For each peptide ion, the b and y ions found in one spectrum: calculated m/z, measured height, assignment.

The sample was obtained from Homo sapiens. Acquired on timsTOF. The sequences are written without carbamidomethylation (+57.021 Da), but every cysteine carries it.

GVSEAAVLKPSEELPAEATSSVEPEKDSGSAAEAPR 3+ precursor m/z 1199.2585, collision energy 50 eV
343.209 48 y3
444.209 38 b5
515.246 77 b6
614.314 30 b7
614.326 67 y6
657.818 100 y13++
727.398 53 b8
845.411 14 y9
1371.141 62 y27++

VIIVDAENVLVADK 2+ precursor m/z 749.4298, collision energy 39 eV
326.244 20 b3
333.177 54 y3
432.245 48 y4
758.441 61 y7
887.483 100 y8
958.520 32 y9
1066.614 67 b10
1073.547 17 y10
1172.616 49 y11
1285.700 17 y12

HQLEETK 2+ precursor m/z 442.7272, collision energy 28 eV
266.125 86 b2
506.246 23 y4
508.251 100 b4
619.330 50 y5
637.294 83 b5
747.388 78 y6

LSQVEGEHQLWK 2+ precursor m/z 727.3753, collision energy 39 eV
329.182 100 b3
333.192 10 y2
428.250 48 b4
557.293 49 b5
574.335 78 y4
711.394 88 y5
840.436 73 y6
880.416 42 b8
897.458 58 y7
1026.500 53 y8
1121.559 19 b10
1125.569 20 y9
1253.627 31 y10
1307.638 36 b11
1340.659 35 y11